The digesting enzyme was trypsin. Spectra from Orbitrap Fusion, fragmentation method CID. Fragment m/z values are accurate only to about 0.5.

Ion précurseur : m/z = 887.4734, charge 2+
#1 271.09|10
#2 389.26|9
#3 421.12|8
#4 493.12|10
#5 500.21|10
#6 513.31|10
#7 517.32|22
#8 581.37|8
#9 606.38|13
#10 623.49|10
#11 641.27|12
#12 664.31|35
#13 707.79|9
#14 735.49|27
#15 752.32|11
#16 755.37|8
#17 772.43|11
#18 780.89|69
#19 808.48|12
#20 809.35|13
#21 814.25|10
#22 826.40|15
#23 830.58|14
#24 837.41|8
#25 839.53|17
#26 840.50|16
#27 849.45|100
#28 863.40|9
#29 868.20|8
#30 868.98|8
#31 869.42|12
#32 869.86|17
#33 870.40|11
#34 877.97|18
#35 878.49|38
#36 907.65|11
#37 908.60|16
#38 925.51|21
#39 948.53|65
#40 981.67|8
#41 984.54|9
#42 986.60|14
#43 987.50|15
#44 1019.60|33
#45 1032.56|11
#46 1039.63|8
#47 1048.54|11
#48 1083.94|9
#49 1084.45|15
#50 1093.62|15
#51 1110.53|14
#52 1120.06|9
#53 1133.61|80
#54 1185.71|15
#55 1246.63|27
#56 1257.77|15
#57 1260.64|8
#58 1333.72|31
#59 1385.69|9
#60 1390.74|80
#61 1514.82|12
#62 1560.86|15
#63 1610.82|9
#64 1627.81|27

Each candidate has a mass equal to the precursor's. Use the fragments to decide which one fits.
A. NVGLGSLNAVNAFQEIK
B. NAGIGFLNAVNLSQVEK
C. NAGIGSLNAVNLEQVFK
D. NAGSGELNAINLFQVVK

A; NVGLGSLNAVNAFQEIK.

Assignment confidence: near certain, 99%
Interpreted peaks: 271.09 b3, 389.26 y3, 500.21 a6 or y4-NH3, 517.32 y4, 641.27 b7, 664.31 y5, 735.49 y6, 752.32 y14++, 755.37 b8, 780.89 y15++, 808.48 b9-H2O, 809.35 b9-NH3, 826.40 b9, 830.58 y16++, 849.45 y7, 878.49 parent-H2O++, 925.51 b10, 948.53 y8, 1019.60 y9, 1039.63 b11, 1093.62 b12-NH3, 1110.53 b12, 1133.61 y10, 1246.63 y11, 1257.77 b13, 1333.72 y12, 1385.69 b14, 1390.74 y13, 1514.82 b15, 1560.86 y15, 1610.82 b16-NH3, 1627.81 b16